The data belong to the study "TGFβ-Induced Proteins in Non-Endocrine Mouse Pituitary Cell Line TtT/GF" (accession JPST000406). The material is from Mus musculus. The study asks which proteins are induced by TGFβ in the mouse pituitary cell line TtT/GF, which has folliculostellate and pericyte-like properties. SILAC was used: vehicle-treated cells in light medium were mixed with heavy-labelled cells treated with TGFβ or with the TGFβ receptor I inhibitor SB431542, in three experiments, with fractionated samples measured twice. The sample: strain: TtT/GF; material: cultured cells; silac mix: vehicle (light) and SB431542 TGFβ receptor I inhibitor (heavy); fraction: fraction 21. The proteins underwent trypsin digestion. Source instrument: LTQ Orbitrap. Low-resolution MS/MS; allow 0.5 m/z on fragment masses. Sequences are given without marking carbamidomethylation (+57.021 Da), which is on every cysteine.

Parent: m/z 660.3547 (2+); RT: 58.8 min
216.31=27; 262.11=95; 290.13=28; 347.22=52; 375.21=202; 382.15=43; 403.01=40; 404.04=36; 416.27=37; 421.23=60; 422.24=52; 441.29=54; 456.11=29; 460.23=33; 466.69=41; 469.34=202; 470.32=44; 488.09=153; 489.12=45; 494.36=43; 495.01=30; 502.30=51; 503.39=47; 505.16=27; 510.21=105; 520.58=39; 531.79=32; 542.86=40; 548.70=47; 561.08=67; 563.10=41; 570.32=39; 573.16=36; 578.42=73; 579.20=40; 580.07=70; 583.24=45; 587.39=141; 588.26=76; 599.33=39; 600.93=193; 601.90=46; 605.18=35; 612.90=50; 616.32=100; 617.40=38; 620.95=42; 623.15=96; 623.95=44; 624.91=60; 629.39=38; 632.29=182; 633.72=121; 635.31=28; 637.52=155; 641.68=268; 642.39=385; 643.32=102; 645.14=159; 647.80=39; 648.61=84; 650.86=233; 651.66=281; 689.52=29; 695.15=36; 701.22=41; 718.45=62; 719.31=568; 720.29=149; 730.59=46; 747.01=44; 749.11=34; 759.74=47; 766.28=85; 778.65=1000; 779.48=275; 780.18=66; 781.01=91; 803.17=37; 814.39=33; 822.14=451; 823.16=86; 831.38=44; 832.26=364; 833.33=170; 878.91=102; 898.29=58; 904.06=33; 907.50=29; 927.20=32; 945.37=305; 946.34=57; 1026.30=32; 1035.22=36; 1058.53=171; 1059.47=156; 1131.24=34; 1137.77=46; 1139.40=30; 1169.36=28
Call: TCLLISYTTNK[Label:13C(6)] [very strong]
Modified residues: a heavy SILAC label on K11
Chemical formula: C51[13C]6H96N14O19S
Calculated mass: 1318.6898 Da
Error: +3.8 ppm
Matched intensity: 27%
Source protein: Cell division control protein 42 homolog (Cdc42, P60766)
Neutral mass: 1318.695 Da
Residues whose order the peaks leave open: T1-C2, T8-K11
Fragment assignments:
y6	719.31
y7	832.26
y8	945.37
y4	469.34
b3	375.21
y5	632.29
y9	1058.53
b4	488.09
y6 iso1	720.29
b2	262.11
y8 iso1	946.34
a3	347.22
b4 iso1	489.12
b5-H2O	583.24
y6-H2O	701.22
a4	460.23
y7-H2O	814.39